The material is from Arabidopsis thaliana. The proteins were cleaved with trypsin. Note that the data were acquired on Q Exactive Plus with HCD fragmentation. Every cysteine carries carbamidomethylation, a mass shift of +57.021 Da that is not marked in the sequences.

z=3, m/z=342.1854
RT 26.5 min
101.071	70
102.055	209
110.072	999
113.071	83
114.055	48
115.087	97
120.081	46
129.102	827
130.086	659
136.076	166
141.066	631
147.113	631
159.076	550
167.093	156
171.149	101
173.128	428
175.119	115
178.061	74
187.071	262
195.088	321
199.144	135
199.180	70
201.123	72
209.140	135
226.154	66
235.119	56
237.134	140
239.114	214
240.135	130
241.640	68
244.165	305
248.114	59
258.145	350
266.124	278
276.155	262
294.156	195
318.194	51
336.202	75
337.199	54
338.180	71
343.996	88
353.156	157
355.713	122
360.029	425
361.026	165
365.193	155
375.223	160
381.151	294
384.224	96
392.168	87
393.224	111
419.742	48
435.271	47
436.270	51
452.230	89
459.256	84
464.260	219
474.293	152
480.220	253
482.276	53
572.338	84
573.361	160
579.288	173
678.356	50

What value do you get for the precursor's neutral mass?
Applying (m/z − 1.00728) × 3 yields 1023.534 Da.

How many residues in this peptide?
10 residues long.

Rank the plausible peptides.
ADAGHVVVEK
ID confidence: 0.99
Alternative assignments: n/a

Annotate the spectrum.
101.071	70 ?
102.055	209 E immonium
110.072	999 H immonium
113.071	83 ?
114.055	48 ?
115.087	97 ?
120.081	46 ?
129.102	827 y1-H2O
130.086	659 y1-NH3
136.076	166 ?
141.066	631 ?
147.113	631 y1
159.076	550 a2
167.093	156 ?
171.149	101 ?
173.128	428 ?
175.119	115 ?
178.061	74 ?
187.071	262 b2
195.088	321 ?
199.144	135 ?
199.180	70 ?
201.123	72 ?
209.140	135 ?
226.154	66 ?
235.119	56 ?
237.134	140 ?
239.114	214 ?
240.135	130 ?
241.640	68 ?
244.165	305 ?
248.114	59 ?
258.145	350 y2-H2O
266.124	278 internal AGH
276.155	262 y2
294.156	195 internal GHV
318.194	51 ?
336.202	75 internal HVV
337.199	54 ?
338.180	71 ?
343.996	88 ?
353.156	157 ?
355.713	122 y6^2
360.029	425 ?
361.026	165 ?
365.193	155 internal AGHV
375.223	160 y3
381.151	294 internal DAGH
384.224	96 y7^2
392.168	87 ?
393.224	111 internal GHVV
419.742	48 y8^2
435.271	47 internal HVVV
436.270	51 ?
452.230	89 ?
459.256	84 ?
464.260	219 ?
474.293	152 y4
480.220	253 ?
482.276	53 ?
572.338	84 ?
573.361	160 y5
579.288	173 ?
678.356	50 ?